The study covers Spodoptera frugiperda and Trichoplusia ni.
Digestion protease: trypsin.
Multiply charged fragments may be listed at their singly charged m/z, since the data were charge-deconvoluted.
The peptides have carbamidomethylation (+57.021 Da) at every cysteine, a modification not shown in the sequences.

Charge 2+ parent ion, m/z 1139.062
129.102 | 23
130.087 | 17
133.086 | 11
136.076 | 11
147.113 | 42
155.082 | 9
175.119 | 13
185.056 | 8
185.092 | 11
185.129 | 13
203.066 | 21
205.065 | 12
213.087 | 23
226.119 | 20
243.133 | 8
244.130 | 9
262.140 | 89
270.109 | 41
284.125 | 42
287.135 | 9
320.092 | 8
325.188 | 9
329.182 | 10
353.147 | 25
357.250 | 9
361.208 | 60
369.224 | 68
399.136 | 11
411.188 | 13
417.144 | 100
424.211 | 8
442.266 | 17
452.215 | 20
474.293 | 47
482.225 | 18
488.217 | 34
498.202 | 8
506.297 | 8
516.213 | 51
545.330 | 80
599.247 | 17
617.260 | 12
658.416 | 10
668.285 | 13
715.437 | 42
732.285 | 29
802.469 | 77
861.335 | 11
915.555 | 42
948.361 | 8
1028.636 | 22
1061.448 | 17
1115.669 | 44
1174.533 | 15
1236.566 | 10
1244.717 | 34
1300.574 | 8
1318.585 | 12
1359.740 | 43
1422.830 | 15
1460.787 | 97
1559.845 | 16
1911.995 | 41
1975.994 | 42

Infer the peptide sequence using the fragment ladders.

Precursor m/z 1139.062 at 2+ works out to 2276.109 Da neutral mass.

y ladder (C-terminus first), start = water + proton (19.018):
y1 147.113: +128.095 = K
y2 262.140: +115.027 = D
y3 361.208: +99.068 = V
y4 474.293: +113.085 = L/I
y5 545.330: +71.037 = A
y6 658.416: +113.086 = L/I
y7 715.437: +57.021 = G
y8 802.469: +87.032 = S
y9 915.555: +113.086 = L/I
y10 1028.636: +113.081 = L/I
y11 1115.669: +87.033 = S
y12 1244.717: +129.048 = E
y13 1359.740: +115.023 = D
y14 1460.787: +101.047 = T
y15 1559.845: +99.058 = V
y 1975.994: +416.149 = a gap that this step does not resolve
Between the last y ion and the whole peptide (MH+): 301.12 = a gap that fits D + W (order open)

Result: <gap 301.12><gap 416.149>VTDESLLSGLALVDK, incomplete where a mass is shown. L is written for L/I.

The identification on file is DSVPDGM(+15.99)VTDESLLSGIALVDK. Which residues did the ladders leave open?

Gap 301.12 -> DSV (301.127)
Gap 416.149 -> PDGM(+15.99) (416.137)
Calculated mass 2276.109 Da; observed 2276.109 Da.

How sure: confident, 99%
Matched peaks: y1-H2O at 129.102, y1-NH3 at 130.087, y1 at 147.113, b2-H2O at 185.056, int. PD-CO at 185.092, int. IA at 185.129, b2 at 203.066, int. GM(+15.99) at 205.065, int. PD at 213.087, y2-H2O at 244.130, y2 at 262.140, int. PDG at 270.109, b3-H2O at 284.125, int. DGM(+15.99) at 320.092, int. SGIA at 329.182, y3 at 361.208, int. PDGM(+15.99) at 417.144, y4 at 474.293, int. PDGM(+15.99)V at 516.213, y5 at 545.330, int. PDGM(+15.99)VT at 617.260, y6 at 658.416, y7 at 715.437, y8 at 802.469, y9 at 915.555, y10 at 1028.636, y11 at 1115.669, y12 at 1244.717, y13 at 1359.740, y14 at 1460.787, y15 at 1559.845, y19-CH4SO at 1911.995, y19 at 1975.994